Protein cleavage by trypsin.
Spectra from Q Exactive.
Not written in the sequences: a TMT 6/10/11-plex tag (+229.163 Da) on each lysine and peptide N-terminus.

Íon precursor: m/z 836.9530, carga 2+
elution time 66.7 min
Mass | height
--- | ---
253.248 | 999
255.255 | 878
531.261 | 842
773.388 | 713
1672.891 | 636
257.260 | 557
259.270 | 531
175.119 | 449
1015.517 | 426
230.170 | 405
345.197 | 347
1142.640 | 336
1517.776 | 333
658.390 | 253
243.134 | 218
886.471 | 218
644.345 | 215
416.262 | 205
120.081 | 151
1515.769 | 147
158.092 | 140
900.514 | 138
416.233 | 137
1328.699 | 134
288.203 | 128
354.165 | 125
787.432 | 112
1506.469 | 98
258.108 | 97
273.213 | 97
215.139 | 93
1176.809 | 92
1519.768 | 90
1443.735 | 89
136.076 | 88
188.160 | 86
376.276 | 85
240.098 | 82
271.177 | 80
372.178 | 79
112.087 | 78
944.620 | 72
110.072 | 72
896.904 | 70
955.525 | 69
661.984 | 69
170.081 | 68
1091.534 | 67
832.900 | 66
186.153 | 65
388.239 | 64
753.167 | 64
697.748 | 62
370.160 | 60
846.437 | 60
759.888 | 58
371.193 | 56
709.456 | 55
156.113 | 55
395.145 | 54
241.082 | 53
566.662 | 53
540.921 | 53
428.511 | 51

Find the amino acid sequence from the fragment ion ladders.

The 2+ precursor ion, m/z 836.9530, has neutral mass 1671.891 Da.

With water plus a proton (19.018) as the starting point, the y ladder from the C-terminus reads:
y1 175.119: +156.101 = R
y2 288.203: +113.084 = L/I
y3 416.262: +128.059 = Q
y5 658.390: +242.128 = a gap that could be E + L/I
y6 787.432: +129.042 = E
y7 900.514: +113.082 = L/I
y9 1142.640: +242.126 = a gap that could be E + L/I
y11 1328.699: +186.059 = a gap that could be A + D, or E + G
Step from the last y ion to MH+: 344.20 = D with the terminal +229.16

For the b series, read from the N-terminus and start from a proton (1.007):
b1 345.197: +344.190 = D with the terminal +229.16
b2 416.233: +71.036 = A
b3 531.261: +115.028 = D
b4 644.345: +113.084 = L/I
b5 773.388: +129.043 = E
b6 886.471: +113.083 = L/I
b7 1015.517: +129.046 = E

From these steps alone: DADLELE[gap 242.128]QLR. Leu and Ile weigh the same, so both are written L.

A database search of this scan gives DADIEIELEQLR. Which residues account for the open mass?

242.128 Da is LE, whose residues add up to 242.127.
Total: 1671.888 Da calculated, 1671.891 Da from the precursor.

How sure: almost certain
Interpreted peaks: 175.119 y1, 288.203 y2, 416.262 y3, 658.390 y5, 787.432 y6, 900.514 y7, 1142.640 y9, 1328.699 y11, 345.197 b1, 416.233 b2, 531.261 b3, 644.345 b4, 773.388 b5, 886.471 b6, 1015.517 b7, 158.092 y1-NH3, 271.177 y2-NH3, 388.239 a2, 1672.891 precursor, 354.165 internal-EIE-H2O, 371.193 internal-LEQ, 372.178 internal-EIE, 112.087 imm(R-NH3), 230.170 whole tag